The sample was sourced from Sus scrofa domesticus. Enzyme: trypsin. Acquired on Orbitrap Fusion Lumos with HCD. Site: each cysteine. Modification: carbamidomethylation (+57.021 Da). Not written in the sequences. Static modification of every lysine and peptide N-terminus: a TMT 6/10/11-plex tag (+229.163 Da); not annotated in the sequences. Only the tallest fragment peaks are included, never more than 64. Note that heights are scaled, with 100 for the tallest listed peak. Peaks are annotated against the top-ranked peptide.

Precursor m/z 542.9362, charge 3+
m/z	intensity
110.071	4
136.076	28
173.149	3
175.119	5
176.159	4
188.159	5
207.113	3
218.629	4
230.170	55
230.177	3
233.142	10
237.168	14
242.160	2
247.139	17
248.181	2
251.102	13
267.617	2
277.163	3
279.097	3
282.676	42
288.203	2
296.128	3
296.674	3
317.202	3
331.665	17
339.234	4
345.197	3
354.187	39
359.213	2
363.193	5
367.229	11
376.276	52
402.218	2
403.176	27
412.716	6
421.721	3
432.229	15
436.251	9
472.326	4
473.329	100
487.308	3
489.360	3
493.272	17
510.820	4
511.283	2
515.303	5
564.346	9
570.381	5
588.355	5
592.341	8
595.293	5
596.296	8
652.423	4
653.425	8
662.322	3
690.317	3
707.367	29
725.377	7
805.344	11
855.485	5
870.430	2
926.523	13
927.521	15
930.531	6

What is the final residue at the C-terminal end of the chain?
Lysine, written K.

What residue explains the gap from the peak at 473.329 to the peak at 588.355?
The gap equals 115.026 and corresponds to aspartate (D), which has a residue mass of 115.027.

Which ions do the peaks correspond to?
110.071,immonium H
136.076,immonium Y
218.629,b2-H3PO4++
230.170,whole tag
237.168,y2++
247.139,b3-H3PO4++
251.102,int. DY-CO
267.617,b2++
279.097,int. DY
296.128,b3++
296.674,b4-H3PO4++
339.234,a1
354.187,b5-H3PO4++
367.229,b1
376.276,y1
403.176,b5++
436.251,b2-H3PO4
473.329,y2
493.272,b3-H3PO4
588.355,y3
592.341,b4-H3PO4
662.322,a4
690.317,b4
707.367,b5-H3PO4
805.344,b5
870.430,b6-H3PO4

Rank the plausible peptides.
HS[Phospho]GVDYADPK (0.99)

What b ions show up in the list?
b1, b2, b3, b4 and b5.

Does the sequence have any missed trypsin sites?
No missed cleavages.

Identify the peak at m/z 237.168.
m/z 237.168 corresponds to y2++, i.e. the last 2 residues (PK), charge 2+.

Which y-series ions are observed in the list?
y1, y2 and y3.